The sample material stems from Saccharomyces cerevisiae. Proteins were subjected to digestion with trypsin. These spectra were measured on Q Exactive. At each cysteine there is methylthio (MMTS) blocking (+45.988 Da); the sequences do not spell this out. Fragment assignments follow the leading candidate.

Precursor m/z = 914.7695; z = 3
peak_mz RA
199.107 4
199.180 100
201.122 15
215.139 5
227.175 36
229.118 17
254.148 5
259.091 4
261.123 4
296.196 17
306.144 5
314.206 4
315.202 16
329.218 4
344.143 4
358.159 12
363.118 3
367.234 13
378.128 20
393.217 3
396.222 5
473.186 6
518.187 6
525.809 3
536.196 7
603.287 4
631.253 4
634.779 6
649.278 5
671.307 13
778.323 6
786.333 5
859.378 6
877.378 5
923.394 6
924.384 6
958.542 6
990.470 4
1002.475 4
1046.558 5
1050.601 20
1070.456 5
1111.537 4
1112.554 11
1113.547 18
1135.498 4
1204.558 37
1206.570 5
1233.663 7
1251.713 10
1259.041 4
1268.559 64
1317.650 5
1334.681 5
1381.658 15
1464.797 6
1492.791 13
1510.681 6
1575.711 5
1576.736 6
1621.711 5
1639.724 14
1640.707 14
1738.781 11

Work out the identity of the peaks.
y3 (393.217), y5 (671.307), y6 (786.333), y7 (923.394), y8 (1070.456), y10 (1268.559), y10(2+) (634.779), y11 (1381.658), y12 (1510.681), y13 (1639.724), y14 (1738.781), b2 (227.175), b3 (314.206), y3-64 (329.218), y10-64 (1204.558), y11-64 (1317.650), y13-18 (1621.711), b3-18 (296.196), b4-18 (367.234), a2 (199.180), int(PT) (199.107), int(IS) (201.122), int(DL) (229.118), int(EE) (259.091), int(SAF) (306.144), int(DDL) (344.143), int(DLE) (358.159), int(FDD) (378.128), int(DDLE) (473.186)

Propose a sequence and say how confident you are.
LISAFDDLEVEELPTFHDYDM(+15.99)VK [high, 99%]

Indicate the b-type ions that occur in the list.
b2 and b3.

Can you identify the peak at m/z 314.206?
The ion b3 accounts for m/z 314.206: the first 3 residues (LIS), charge 1+.